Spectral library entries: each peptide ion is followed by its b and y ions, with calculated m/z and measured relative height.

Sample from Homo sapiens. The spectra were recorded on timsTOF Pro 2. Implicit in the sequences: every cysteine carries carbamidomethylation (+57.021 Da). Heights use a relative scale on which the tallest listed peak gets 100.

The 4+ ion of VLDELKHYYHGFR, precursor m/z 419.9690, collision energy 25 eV
BEGIN PEAKS
322.187=20 [y2],
379.209=21 [y3],
490.230=38 [y7++],
516.268=45 [y4],
554.278=71 [y8++],
581.301=28 [b9++],
610.820=29 [y9++],
675.341=59 [y10++],
679.331=34 [y5],
732.855=100 [y11++],
842.394=9 [y6],
979.453=8 [y7]
END PEAKS

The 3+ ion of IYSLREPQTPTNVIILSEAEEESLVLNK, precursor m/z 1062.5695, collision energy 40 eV
BEGIN PEAKS
374.240=97 [y3],
473.308=23 [y4],
586.392=94 [y5],
750.396=100 [b13++],
863.480=85 [b15++],
931.509=40 [y8],
1060.552=84 [y9],
1063.578=79 [b19++],
1088.573=19 [b9],
1257.142=37 [b22++],
1260.632=19 [y11],
1347.664=19 [y12],
1463.276=34 [b26++]
END PEAKS

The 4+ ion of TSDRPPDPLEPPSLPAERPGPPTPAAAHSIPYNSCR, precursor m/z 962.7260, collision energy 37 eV
BEGIN PEAKS
490.246=100 [b9++],
554.767=48 [b10++],
602.780=89 [y10++],
722.344=71 [y13++],
769.348=79 [b7],
796.341=20 [y6],
979.484=45 [b9],
1204.553=66 [y10],
1322.672=80 [b26++],
1502.749=18 [b14]
END PEAKS

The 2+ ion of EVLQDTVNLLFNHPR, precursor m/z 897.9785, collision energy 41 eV
BEGIN PEAKS
229.118=11 [b2],
272.172=26 [y2],
342.202=71 [b3],
409.231=73 [y3],
470.261=27 [b4],
523.274=19 [y4],
585.288=19 [b5],
670.342=12 [y5],
686.336=35 [b6],
783.426=100 [y6],
785.404=38 [b7],
896.510=11 [y7],
1010.553=57 [y8],
1012.531=19 [b9],
1109.621=32 [y9],
1210.669=56 [y10],
1325.696=12 [y11],
1386.726=48 [b12],
1453.755=25 [y12],
1523.785=25 [b13]
END PEAKS

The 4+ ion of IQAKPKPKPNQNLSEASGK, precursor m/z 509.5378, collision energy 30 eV
BEGIN PEAKS
204.134=51 [y2],
291.166=19 [y3],
362.203=100 [y4],
467.235=39 [y9++],
491.246=20 [y5],
524.257=41 [y10++],
578.278=67 [y6],
615.870=98 [b11++],
691.362=27 [y7],
805.405=41 [y8],
933.464=35 [y9],
1144.559=40 [y11]
END PEAKS

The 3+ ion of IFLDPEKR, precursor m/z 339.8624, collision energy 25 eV
BEGIN PEAKS
265.158=100 [y4++],
303.214=35 [y2],
432.257=36 [y3],
529.309=84 [y4],
644.336=15 [y5],
757.420=32 [y6]
END PEAKS

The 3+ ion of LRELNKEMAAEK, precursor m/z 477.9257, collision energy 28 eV
BEGIN PEAKS
276.155=36 [y2],
347.193=40 [y3],
377.732=32 [b6++],
399.235=45 [b3],
403.707=32 [y7++],
418.230=57 [y4],
442.253=53 [b7++],
507.774=41 [b8++],
512.319=33 [b4],
549.270=84 [y5],
578.811=46 [b10++],
626.362=100 [b5],
678.313=52 [y6],
754.457=32 [b6],
883.500=34 [b7],
1033.535=9 [y9],
1085.577=24 [b9],
1156.614=22 [b10]
END PEAKS

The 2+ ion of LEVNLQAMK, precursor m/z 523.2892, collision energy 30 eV
BEGIN PEAKS
243.134=71 [b2],
278.153=51 [y2],
349.190=57 [y3],
456.245=32 [b4],
477.249=61 [y4],
590.333=33 [y5],
704.376=100 [y6],
803.444=27 [y7],
899.466=37 [b8],
932.487=52 [y8]
END PEAKS

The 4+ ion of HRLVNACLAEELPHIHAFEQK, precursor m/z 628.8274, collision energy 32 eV
BEGIN PEAKS
275.171=7 [y2],
294.167=49 [b2],
310.685=100 [b5++],
346.204=41 [b6++],
404.214=15 [y3],
407.251=7 [b3],
426.219=18 [b7++],
482.761=26 [b8++],
505.264=19 [y8++],
506.320=40 [b4],
518.279=33 [b9++],
551.282=45 [y4],
553.791=78 [y9++],
610.333=63 [y10++],
620.363=61 [b5],
622.320=47 [y5],
647.322=35 [b11++],
674.854=39 [y11++],
691.400=42 [b6],
703.864=15 [b12++],
739.375=17 [y12++],
759.378=7 [y6],
774.894=24 [y13++],
831.436=24 [y14++],
851.430=40 [b7],
872.462=7 [y7],
1009.521=7 [y8],
1106.574=30 [y9],
1219.658=10 [y10]
END PEAKS

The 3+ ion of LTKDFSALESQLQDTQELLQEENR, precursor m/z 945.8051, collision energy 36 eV
BEGIN PEAKS
289.162=35 [y2],
343.234=13 [b3],
418.204=45 [y3],
458.261=18 [b4],
503.266=24 [b9++],
547.247=100 [y4],
579.791=49 [y9++],
605.329=25 [b5],
610.812=59 [b11++],
630.315=19 [y10++],
667.354=25 [b12++],
675.306=62 [y5],
687.828=38 [y11++],
692.361=35 [b6],
731.383=26 [b13++],
751.858=19 [y12++],
763.398=31 [b7],
788.390=46 [y6],
788.896=14 [b14++],
839.420=35 [b15++],
872.429=6 [y14++],
876.483=46 [b8],
901.474=38 [y7],
903.449=6 [b16++],
915.945=22 [y15++],
967.971=30 [b17++],
980.466=59 [y16++],
1005.525=8 [b9],
1024.513=50 [b18++],
1030.516=31 [y8],
1037.008=6 [y17++],
1072.527=33 [y18++],
1081.055=31 [b19++],
1092.557=28 [b10],
1145.084=35 [b20++],
1158.575=33 [y9],
1220.616=43 [b11],
1259.623=19 [y10],
1331.148=23 [b23++],
1374.650=19 [y11],
1502.708=26 [y12],
1615.792=19 [y13],
1677.833=7 [b15]
END PEAKS

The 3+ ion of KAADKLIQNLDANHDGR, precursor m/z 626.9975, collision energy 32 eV
BEGIN PEAKS
232.140=48 [y2],
271.176=56 [b3],
335.157=40 [y6++],
347.167=51 [y3],
370.737=100 [b7++],
386.203=24 [b4],
392.670=35 [y7++],
434.766=48 [b8++],
449.212=96 [y8++],
484.226=68 [y4],
491.788=15 [b9++],
506.234=64 [y9++],
514.298=45 [b5],
548.330=34 [b10++],
570.263=46 [y10++],
598.269=46 [y5],
605.843=15 [b11++],
626.805=23 [y11++],
627.382=18 [b6],
641.362=17 [b12++],
669.306=68 [y6],
683.347=25 [y12++],
698.383=17 [b13++],
740.466=9 [b7],
747.395=50 [y13++],
784.333=83 [y7],
804.908=36 [y14++],
824.426=7 [b15++],
840.427=26 [y15++],
852.937=31 [b16++],
868.525=79 [b8],
875.945=46 [y16++],
897.417=44 [y8],
982.568=14 [b9],
1011.460=26 [y9],
1095.652=21 [b10],
1139.519=25 [y10],
1210.679=7 [b11],
1252.603=16 [y11],
1281.716=17 [b12],
1365.687=26 [y12],
1493.782=7 [y13]
END PEAKS